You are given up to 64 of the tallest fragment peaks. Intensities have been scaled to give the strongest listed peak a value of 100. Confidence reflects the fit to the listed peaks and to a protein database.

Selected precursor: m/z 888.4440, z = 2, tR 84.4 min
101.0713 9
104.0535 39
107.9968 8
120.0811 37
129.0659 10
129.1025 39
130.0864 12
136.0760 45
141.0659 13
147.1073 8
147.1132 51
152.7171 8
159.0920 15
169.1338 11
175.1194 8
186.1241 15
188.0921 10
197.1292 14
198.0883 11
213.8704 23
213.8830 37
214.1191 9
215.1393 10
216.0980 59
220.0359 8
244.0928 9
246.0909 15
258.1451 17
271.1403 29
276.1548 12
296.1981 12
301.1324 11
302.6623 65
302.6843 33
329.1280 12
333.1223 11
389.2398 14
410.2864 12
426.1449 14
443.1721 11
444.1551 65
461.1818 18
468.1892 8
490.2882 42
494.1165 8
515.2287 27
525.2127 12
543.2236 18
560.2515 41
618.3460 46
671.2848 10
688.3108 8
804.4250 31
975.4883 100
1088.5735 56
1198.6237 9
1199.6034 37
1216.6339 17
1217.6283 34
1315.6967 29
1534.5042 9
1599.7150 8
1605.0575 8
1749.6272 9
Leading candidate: AGSMNVQLGNWGATLEK
Estimated probability: 99%
Other contenders: -
Share of listed intensity explained: 64% | Neutral mass: 1774.873 Da
Peak identities:
101.0713 9 a2
104.0535 39 imm. M
107.9968 8 unassigned
120.0811 37 unassigned
129.0659 10 b2
129.1025 39 y1-H2O
130.0864 12 y1-NH3
136.0760 45 unassigned
141.0659 13 unassigned
147.1073 8 unassigned
147.1132 51 y1
152.7171 8 unassigned
159.0920 15 imm. W
169.1338 11 unassigned
175.1194 8 unassigned
186.1241 15 internal NV-CO
188.0921 10 unassigned
197.1292 14 internal TL-H2O
198.0883 11 b3-H2O
213.8704 23 unassigned
213.8830 37 unassigned
214.1191 9 internal NV
215.1393 10 internal TL
216.0980 59 b3
220.0359 8 unassigned
244.0928 9 unassigned
246.0909 15 internal MN
258.1451 17 y2-H2O
271.1403 29 unassigned
276.1548 12 y2
296.1981 12 unassigned
301.1324 11 internal NW
302.6623 65 unassigned
302.6843 33 unassigned
329.1280 12 b4-H2O
333.1223 11 internal SMN
389.2398 14 y3
410.2864 12 unassigned
426.1449 14 unassigned
443.1721 11 b5-H2O
444.1551 65 b5-NH3
461.1818 18 b5
468.1892 8 unassigned
490.2882 42 y4
494.1165 8 unassigned
515.2287 27 unassigned
525.2127 12 unassigned
543.2236 18 b6-NH3
560.2515 41 b6
618.3460 46 y6
671.2848 10 b7-NH3
688.3108 8 b7
804.4250 31 y7
975.4883 100 y9
1088.5735 56 y10
1198.6237 9 y11-H2O
1199.6034 37 y11-NH3
1216.6339 17 y11
1217.6283 34 unassigned
1315.6967 29 y12
1534.5042 9 unassigned
1599.7150 8 unassigned
1605.0575 8 unassigned
1749.6272 9 unassigned

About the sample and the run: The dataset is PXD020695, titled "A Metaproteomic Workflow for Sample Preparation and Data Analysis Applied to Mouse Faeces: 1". Sample conditions: organism: mouse gut metagenome; material: faeces. The protein sample was treated with trypsin for digestion. Precursors were fragmented using HCD; instrument: Q Exactive HF.